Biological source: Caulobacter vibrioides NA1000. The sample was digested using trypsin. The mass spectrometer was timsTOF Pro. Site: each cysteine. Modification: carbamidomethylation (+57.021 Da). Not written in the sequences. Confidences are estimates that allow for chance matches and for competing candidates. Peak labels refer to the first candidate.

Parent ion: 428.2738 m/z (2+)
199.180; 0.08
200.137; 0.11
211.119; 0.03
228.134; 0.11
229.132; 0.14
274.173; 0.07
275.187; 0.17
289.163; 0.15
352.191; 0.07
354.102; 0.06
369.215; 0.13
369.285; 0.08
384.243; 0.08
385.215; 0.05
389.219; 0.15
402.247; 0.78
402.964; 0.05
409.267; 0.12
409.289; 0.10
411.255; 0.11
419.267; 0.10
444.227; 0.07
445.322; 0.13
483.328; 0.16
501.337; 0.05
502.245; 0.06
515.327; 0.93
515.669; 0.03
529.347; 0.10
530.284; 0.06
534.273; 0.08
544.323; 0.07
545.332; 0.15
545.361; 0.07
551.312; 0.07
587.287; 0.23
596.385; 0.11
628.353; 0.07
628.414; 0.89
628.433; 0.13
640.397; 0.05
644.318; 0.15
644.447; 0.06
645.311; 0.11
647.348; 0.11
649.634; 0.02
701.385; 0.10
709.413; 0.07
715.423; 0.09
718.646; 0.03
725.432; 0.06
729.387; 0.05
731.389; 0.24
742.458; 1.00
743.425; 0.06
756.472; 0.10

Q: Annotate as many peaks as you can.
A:
* 289.16 = y3+ +GGR
* 402.25 = y4+ +L
* 515.33 = y5+ +I
* 628.41 = y6+ +L
* 742.46 = y7+ +N
* 228.13 = b2+ +LN
* 385.22 = y4-NH3+
* 725.43 = y7-NH3+
* 200.14 = a2+
* 419.27 = parent-H2O++

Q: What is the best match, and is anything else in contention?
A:
1. LNLILGGR [0.99]